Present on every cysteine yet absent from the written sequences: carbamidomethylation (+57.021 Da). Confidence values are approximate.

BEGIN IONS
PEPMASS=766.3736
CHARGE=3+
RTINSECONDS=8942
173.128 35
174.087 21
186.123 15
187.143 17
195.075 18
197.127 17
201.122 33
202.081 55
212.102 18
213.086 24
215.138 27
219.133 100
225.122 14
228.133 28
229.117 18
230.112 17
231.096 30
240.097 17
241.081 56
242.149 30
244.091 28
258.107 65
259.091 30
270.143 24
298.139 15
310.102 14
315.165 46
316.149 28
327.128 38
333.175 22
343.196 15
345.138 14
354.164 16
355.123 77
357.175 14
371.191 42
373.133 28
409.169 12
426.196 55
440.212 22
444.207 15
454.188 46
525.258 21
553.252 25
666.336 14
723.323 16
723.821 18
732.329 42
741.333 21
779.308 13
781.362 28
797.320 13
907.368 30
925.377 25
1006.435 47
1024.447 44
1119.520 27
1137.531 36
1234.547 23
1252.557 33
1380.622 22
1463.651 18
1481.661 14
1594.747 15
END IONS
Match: EENVGMHQVLDQTLQELNSL
Match confidence: 99%
Modifications: none
Chemical formula: C96H157N27O36S
Precursor error: -0.7 ppm
Matched intensity: 77%
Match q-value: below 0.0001
Protein's organism: Sparus aurata
Neutral mass: 2296.099 Da
Order taken from the database: V4-H7, Q15-L17, S19-L20
Identified fragments: 174.09 -> internal NS-CO, 187.14 -> internal TL-CO, 197.13 -> internal TL-H2O, 201.12 -> y2-H2O, 202.08 -> internal NS, 212.10 -> internal QT-H2O, 215.14 -> internal TL, 219.13 -> y2, 228.13 -> internal QV, 229.12 -> internal LD, 230.11 -> internal QT, 231.10 -> a2, 240.10 -> internal QE-H2O, 241.08 -> b2-H2O, 242.15 -> internal LQ, 244.09 -> internal EN, 258.11 -> internal QE, 259.09 -> b2, 315.17 -> y3-H2O, 316.15 -> y3-NH3, 333.18 -> y3, 343.20 -> internal QTL, 345.14 -> a3, 355.12 -> b3-H2O, 357.18 -> internal LDQ, 371.19 -> internal LQE, 373.13 -> b3, 444.21 -> internal ELNS, 454.19 -> b4-H2O, 732.33 -> b13-H2O++, 741.33 -> b13++, 779.31 -> b7-H2O, 797.32 -> b7, 907.37 -> b8-H2O, 925.38 -> b8, 1006.44 -> b9-H2O, 1024.45 -> b9, 1119.52 -> b10-H2O, 1137.53 -> b10, 1234.55 -> b11-H2O, 1252.56 -> b11, 1380.62 -> b12, 1463.65 -> b13-H2O, 1481.66 -> b13, 1594.75 -> b14

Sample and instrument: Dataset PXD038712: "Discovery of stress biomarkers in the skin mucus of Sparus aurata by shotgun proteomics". Source organism: Sparus aurata. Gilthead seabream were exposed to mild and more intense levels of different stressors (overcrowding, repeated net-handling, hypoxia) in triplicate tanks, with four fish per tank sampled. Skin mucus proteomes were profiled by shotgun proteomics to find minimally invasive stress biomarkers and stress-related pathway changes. Sample conditions: material: skin mucus; treatment: hypoxia. Peptides were produced with trypsin as the protease. Mass spectrometer: Q Exactive.